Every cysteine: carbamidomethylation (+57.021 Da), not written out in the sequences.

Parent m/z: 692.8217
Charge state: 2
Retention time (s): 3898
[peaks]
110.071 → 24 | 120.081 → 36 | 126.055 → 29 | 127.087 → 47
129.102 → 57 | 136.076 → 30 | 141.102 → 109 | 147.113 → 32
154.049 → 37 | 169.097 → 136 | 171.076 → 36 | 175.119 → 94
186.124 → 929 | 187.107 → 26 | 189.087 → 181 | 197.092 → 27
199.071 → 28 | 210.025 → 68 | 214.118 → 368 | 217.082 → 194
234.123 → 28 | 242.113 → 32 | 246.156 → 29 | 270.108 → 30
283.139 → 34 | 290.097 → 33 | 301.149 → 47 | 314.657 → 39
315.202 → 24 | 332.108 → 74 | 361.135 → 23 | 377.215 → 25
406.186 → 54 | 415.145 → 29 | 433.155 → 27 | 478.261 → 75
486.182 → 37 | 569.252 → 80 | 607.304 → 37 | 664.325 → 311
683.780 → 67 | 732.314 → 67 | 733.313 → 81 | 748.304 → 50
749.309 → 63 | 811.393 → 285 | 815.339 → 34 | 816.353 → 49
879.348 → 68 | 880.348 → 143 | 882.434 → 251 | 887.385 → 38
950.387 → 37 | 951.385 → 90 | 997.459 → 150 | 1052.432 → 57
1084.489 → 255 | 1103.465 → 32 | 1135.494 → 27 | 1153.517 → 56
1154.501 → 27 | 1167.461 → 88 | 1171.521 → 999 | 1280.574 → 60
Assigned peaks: 175.119 = y1 | 377.215 = y3 | 478.261 = y4 | 607.304 = y5 | 664.325 = y6 | 811.393 = y7 | 882.434 = y8 | 997.459 = y9 | 1084.489 = y10 | 1171.521 = y11 | 214.118 = b2 | 301.149 = b3 | 1153.517 = y11-H2O | 1154.501 = y11-NH3 | 197.092 = b2-NH3 | 283.139 = b3-H2O | 486.182 = b5-NH3 | 186.124 = a2 | 169.097 = internal VS-H2O | 187.107 = internal VS | 290.097 = internal SSD | 361.135 = internal SSDA | 120.081 = immonium F
Possible peptides:
1. NVSSDAFGETTTR (almost certain)
Formula: C56H89N17O24; Calculated mass: 1383.6266 Da; Error: +1.6 ppm; Cleavages seen: 10 of 12; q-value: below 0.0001

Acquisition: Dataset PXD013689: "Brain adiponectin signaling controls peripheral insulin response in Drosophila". Sample species: Drosophila melanogaster. Conditions of this sample: material: whole larvae lysate; extract: anti-Myc immunoprecipitation. The protease here was trypsin. These spectra were measured on Q Exactive.